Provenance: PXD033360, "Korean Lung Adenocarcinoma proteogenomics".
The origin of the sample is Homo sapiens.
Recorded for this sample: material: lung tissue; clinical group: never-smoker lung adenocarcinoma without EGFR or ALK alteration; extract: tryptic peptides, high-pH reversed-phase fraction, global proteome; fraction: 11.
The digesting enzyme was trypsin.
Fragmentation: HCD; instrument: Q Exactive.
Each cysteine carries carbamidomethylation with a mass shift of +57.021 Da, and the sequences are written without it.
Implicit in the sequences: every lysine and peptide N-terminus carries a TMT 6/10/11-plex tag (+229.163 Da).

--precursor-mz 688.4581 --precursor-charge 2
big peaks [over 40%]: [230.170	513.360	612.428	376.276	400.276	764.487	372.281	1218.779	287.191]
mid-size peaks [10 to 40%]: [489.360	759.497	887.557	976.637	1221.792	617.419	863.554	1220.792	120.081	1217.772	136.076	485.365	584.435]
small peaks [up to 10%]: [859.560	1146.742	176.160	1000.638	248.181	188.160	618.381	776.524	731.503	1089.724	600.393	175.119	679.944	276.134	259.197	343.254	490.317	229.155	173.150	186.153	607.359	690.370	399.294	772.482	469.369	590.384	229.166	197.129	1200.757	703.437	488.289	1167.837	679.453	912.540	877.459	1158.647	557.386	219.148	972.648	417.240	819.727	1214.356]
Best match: GILVFQLK (0.99)
Species: Homo sapiens; Measured neutral mass: 1374.902 Da
Assigned peaks:
376.276 y1+
489.360 y2+
617.419 y3+
764.487 y4+
863.554 y5+
976.637 y6+
1089.724 y7+
287.191 b1+
400.276 b2+
513.360 b3+
612.428 b4+
759.497 b5+
887.557 b6+
1000.638 b7+
600.393 y3-NH3+
259.197 a1+
372.281 a2+
485.365 a3+
584.435 a4+
731.503 a5+
859.560 a6+
972.648 a7+
679.453 p-H2O++
679.944 p-NH3++
276.134 internal-FQ
488.289 internal-LVFQ
120.081 imm(F)
230.170 tag ion